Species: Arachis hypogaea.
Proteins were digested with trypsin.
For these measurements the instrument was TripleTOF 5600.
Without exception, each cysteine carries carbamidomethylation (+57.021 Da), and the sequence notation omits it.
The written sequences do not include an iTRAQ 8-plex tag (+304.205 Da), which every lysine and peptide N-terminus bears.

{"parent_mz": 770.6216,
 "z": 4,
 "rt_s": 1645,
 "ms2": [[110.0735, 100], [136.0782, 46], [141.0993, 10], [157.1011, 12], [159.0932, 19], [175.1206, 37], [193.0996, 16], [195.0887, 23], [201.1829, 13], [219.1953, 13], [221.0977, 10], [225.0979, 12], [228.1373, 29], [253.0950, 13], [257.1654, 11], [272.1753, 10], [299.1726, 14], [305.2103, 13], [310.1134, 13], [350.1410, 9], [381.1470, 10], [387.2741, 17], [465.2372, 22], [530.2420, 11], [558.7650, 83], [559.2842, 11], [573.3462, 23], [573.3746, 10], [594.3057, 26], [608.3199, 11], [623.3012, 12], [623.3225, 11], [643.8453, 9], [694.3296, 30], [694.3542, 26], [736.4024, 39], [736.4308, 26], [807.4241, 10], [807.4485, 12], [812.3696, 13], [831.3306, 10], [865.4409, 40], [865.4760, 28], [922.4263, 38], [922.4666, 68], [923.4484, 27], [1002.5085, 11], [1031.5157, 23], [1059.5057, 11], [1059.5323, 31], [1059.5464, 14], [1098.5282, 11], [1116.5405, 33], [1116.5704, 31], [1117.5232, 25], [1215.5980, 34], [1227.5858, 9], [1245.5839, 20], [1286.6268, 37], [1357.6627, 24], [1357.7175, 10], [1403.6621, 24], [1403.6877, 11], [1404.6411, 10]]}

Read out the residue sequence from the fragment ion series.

The precursor m/z of 770.6216 at charge 4+ translates to a neutral mass of 3078.457 Da.

Series: y; read from: C-terminus; start: water plus a proton (19.018):
y1 175.1206: +156.1028 = R
y3 387.2741: +212.1535 = a gap that may be L/I + V (this step gives no order)
y4 573.3462: +186.0721 = W
y5 736.4024: +163.0562 = Y
y6 865.4409: +129.0385 = E
y7 1002.5085: +137.0676 = H
y? 1116.5704: +114.0619 = a mass that would fit N, or G + G
Spacing between the final y ion and MH+: 1962.89 = a gap that this step does not resolve

b series, N-terminal end first, starting from the mass of a proton (1.007):
b1 465.2372: +464.2299 = C(+57.02) with the terminal +304.21
b3 623.3225: +158.0853 = a gap that may be A + S, or G + T (this step gives no order)
b4 694.3542: +71.0317 = A
b5 807.4241: +113.0699 = L/I
b6 922.4666: +115.0425 = D
b7 1059.5323: +137.0657 = H
b8 1116.5405: +57.0082 = G
b9 1215.5980: +99.0575 = V
b10 1286.6268: +71.0288 = A
b11 1357.6627: +71.0359 = A

Across the two ladders, b 1357.6627 to the complement of y 1116.5704: 606.24 = a gap that this step does not resolve

Partial sequence: C[158.0853 Da]ALDHGVAA[606.24 Da][114.0619 Da]HEYW[212.1535 Da]R. I and L are not distinguished.

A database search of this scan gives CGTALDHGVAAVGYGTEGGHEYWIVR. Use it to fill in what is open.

- GT: calculated 158.069, observed 158.0853
- VGYGTE: calculated 606.265, observed 606.24
- GG: calculated 114.043, observed 114.0619
- IV: calculated 212.152, observed 212.1535
Peptide mass: 3078.492 Da (calculated).

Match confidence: 99%
What each peak is: 110.0735 Imm-H, 136.0782 Imm-Y, 159.0932 Imm-W, 175.1206 y1, 257.1654 y2-NH3, 305.2103 cleaved tag, 310.1134 internal DHG, 381.1470 internal EGGH, 387.2741 y3, 465.2372 b1, 558.7650 b8(2+), 573.3462 y4, 608.3199 b9(2+), 623.3012 y10(2+), 623.3225 b3, 694.3542 b4, 736.4024 y5, 807.4241 b5, 812.3696 y14(2+), 865.4409 y6, 922.4666 b6, 1002.5085 y7, 1031.5157 a7, 1059.5323 b7, 1098.5282 b8-H2O, 1116.5405 b8, 1116.5704 y9, 1215.5980 b9, 1227.5858 y10-H2O, 1245.5839 y10, 1286.6268 b10, 1357.6627 b11, 1403.6621 y12